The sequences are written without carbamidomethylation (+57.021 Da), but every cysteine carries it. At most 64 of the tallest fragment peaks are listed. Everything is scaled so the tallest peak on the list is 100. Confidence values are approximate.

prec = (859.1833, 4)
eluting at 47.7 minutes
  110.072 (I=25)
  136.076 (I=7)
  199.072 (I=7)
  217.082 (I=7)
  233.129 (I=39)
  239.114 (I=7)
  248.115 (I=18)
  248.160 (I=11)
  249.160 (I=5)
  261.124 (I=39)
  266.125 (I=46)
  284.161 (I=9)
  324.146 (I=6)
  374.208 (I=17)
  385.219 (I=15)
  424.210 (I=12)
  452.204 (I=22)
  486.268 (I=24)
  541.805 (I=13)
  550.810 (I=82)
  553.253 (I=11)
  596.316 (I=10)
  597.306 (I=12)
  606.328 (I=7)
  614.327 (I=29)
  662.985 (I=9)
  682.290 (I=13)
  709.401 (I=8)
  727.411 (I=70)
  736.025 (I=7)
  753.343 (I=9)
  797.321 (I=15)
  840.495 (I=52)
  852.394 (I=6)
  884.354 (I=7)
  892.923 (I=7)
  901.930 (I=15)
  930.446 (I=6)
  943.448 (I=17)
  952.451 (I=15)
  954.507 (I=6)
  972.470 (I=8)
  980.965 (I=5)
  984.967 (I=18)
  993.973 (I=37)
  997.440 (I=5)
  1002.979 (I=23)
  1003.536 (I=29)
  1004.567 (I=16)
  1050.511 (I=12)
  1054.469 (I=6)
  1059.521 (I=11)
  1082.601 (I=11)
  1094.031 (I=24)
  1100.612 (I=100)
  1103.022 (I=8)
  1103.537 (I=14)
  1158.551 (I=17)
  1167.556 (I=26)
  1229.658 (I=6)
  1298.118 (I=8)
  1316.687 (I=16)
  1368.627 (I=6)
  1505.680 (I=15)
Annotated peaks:
248.160  y2 +TK
385.219  y3 +H
486.268  y4 +T
614.327  y5 +Q
727.411  y6 +I
840.495  y7 +I
1100.612  y9 +PY
550.810  y9^2
1229.658  y10 +E
1316.687  y11 +S
266.125  b3 +GAH
452.204  b4 +W
553.253  b5 +T
682.290  b6 +E
797.321  b7 +N[Deamidated]
884.354  b8 +S
997.440  b9 +L
1054.469  b10 +G
1368.627  b13 +NSL
1505.680  b14 +H
753.343  b14^2
852.394  b16^2 +PT
901.930  b17^2 +V
952.451  b18^2 +T
1002.979  b19^2 +T
1059.521  b20^2 +I
1167.556  b22^2 +SE
596.316  y5-18
597.306  y5-17
709.401  y6-18
1082.601  y9-18
541.805  y9-18^2
606.328  y10-18^2
248.115  b3-18
892.923  b17-18^2
943.448  b18-18^2
993.973  b19-18^2
1050.511  b20-18^2
1094.031  b21-18^2
1158.551  b22-18^2
424.210  a4
199.072  SE-18 internal
217.082  SE internal
233.129  PY-28 internal
239.114  TH internal
261.124  PY internal
324.146  HW internal
374.208  PYI internal
110.072  Imm-H
136.076  Imm-Y
Suggested sequence: GAHWTEN[Deamidated]SLGNSLHPTVTTISEPYIIQTHTK
Confidence: 0.99
PTMs: deamidation on N7
Monoisotopic mass: 3432.6950 Da
Share of listed intensity explained: 87%
Observed mass: 3432.704 Da
Residues the ladder does not order: G1-H3, N11-L13, P15-T16, P23-Y24, T30-K31

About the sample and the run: The sample was prepared from Homo sapiens. Fragmentation type: HCD.